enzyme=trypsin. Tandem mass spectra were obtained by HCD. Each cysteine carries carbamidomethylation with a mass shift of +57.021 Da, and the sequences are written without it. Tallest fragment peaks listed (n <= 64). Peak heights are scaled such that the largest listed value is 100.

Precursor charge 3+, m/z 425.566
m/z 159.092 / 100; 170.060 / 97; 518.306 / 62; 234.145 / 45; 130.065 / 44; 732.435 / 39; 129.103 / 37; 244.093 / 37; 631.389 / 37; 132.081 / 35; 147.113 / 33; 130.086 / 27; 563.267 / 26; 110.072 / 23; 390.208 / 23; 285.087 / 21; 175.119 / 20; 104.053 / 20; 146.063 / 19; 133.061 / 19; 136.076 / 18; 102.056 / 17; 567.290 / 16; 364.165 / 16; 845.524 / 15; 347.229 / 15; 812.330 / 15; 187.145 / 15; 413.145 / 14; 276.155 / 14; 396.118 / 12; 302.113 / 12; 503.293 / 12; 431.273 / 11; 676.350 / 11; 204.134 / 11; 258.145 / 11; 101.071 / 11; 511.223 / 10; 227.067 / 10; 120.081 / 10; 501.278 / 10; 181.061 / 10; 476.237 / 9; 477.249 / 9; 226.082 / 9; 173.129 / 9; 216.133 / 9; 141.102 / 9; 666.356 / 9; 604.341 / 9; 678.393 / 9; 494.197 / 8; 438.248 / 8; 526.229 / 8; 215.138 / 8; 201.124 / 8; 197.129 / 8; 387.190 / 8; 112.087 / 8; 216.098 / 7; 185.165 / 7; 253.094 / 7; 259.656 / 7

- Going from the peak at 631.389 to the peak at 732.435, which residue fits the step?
  Difference 101.046, in line with threonine (T) (residue mass 101.048).

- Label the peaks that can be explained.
  101.071,immonium Q
112.087,immonium R-NH3
129.103,y1-H2O
130.086,y1-NH3
147.113,y1
159.092,immonium W
259.656,y4²⁺
302.113,b2
413.145,b3-NH3
431.273,y3
501.278,y4-NH3
518.306,y4
526.229,b4-NH3
631.389,y5
732.435,y6
845.524,y7

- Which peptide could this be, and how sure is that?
    WDQLTLSQRK (very high)

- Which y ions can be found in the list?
  y1, y3, y4, y5, y6 and y7.